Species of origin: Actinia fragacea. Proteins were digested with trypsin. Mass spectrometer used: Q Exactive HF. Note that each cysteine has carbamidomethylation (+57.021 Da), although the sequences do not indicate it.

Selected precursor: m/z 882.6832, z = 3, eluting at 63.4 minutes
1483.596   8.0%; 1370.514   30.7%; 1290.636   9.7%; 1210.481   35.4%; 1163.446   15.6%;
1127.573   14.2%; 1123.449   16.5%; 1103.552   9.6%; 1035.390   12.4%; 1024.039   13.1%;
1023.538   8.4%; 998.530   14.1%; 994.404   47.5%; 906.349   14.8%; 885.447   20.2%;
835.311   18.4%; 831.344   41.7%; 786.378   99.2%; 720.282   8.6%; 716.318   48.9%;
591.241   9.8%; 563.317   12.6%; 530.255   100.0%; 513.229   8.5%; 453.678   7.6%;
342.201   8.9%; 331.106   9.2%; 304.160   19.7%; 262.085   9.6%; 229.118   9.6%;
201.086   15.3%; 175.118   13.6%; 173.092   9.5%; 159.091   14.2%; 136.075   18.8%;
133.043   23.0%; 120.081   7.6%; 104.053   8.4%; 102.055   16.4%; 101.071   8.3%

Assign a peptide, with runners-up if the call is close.
CTSLEEDAEQLCSEYDGEPEER (confidence 99%)

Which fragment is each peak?
175.118  y1
304.160  y2
530.255  y4
716.318  y6
831.344  y7
994.404  y8
1123.449  y9
1210.481  y10
1370.514  y11
1483.596  y12
262.085  b2
591.241  b5
720.282  b6
835.311  b7
906.349  b8
1035.390  b9
1163.446  b10
513.229  y4-17
331.106  b3-18
133.043  a1
173.092  int(AE-28)
201.086  int(AE)
101.071  immonium Q
102.055  immonium E
136.075  immonium Y
Probable co-eluting peptide: LGM[Oxidation]SSFELVPGIDCPK/2 at m/z 883.43, with y7 786.378, y8 885.447, y9 998.530, y10 1127.573